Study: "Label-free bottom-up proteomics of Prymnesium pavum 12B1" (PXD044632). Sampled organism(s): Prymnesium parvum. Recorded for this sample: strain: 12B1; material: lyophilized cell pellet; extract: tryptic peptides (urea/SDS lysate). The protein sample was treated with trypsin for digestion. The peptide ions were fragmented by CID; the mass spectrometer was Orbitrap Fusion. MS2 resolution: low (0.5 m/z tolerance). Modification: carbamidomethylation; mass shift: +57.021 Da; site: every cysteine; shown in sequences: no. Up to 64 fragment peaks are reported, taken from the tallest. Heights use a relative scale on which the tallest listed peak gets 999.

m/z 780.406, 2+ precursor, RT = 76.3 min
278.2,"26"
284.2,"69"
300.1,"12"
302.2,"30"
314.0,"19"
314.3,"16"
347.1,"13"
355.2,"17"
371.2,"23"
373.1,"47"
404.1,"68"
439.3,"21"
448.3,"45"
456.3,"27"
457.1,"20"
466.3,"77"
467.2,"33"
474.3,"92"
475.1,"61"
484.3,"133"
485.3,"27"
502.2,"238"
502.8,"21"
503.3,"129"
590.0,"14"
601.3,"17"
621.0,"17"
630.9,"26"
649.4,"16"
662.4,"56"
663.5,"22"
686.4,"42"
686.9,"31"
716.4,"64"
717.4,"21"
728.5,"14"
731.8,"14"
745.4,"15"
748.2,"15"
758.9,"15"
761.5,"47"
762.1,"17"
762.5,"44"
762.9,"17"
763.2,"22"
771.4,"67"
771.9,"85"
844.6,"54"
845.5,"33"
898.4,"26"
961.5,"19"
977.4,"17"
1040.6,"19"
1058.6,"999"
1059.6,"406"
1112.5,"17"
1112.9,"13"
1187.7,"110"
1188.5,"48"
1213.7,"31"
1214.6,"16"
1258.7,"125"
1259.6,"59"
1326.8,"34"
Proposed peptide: STIAEPEAVDVTLSK
Probability: 99%
Formula: C67H114N16O26
Intensity explained: 67%
Cleavages seen: 9 of 14
Source protein: PPM-type phosphatase domain-containing protein (AB1Y20_015142, A0AB34JXN6)
Residues: 8-22
Order not fixed by the main ion series: S1-T2, P6-A8, D10-V11, S14-K15
Identified fragments:
278.2,"26" [unknown]
284.2,"69" [b(3)-H2O]
300.1,"12" [unknown]
302.2,"30" [b(3)]
314.0,"19" [unknown]
314.3,"16" [unknown]
347.1,"13" [unknown]
355.2,"17" [b(4)-H2O]
371.2,"23" [unknown]
373.1,"47" [b(4)]
404.1,"68" [unknown]
439.3,"21" [unknown]
448.3,"45" [y(4)]
456.3,"27" [unknown]
457.1,"20" [unknown]
466.3,"77" [unknown]
467.2,"33" [unknown]
474.3,"92" [a(5)]
475.1,"61" [unknown]
484.3,"133" [b(5)-H2O]
485.3,"27" [unknown]
502.2,"238" [b(5)]
502.8,"21" [unknown]
503.3,"129" [unknown]
590.0,"14" [unknown]
601.3,"17" [unknown]
621.0,"17" [unknown]
630.9,"26" [unknown]
649.4,"16" [unknown]
662.4,"56" [y(6)]
663.5,"22" [y(6) iso1]
686.4,"42" [y(13) 2+]
686.9,"31" [unknown]
716.4,"64" [unknown]
717.4,"21" [unknown]
728.5,"14" [unknown]
731.8,"14" [unknown]
745.4,"15" [unknown]
748.2,"15" [unknown]
758.9,"15" [unknown]
761.5,"47" [y(7)]
762.1,"17" [unknown]
762.5,"44" [unknown]
762.9,"17" [unknown]
763.2,"22" [unknown]
771.4,"67" [unknown]
771.9,"85" [unknown]
844.6,"54" [unknown]
845.5,"33" [unknown]
898.4,"26" [b(9)]
961.5,"19" [unknown]
977.4,"17" [unknown]
1040.6,"19" [unknown]
1058.6,"999" [y(10)]
1059.6,"406" [y(10) iso1]
1112.5,"17" [unknown]
1112.9,"13" [unknown]
1187.7,"110" [y(11)]
1188.5,"48" [y(11) iso1]
1213.7,"31" [b(12)]
1214.6,"16" [b(12) iso1]
1258.7,"125" [y(12)]
1259.6,"59" [y(12) iso1]
1326.8,"34" [b(13)]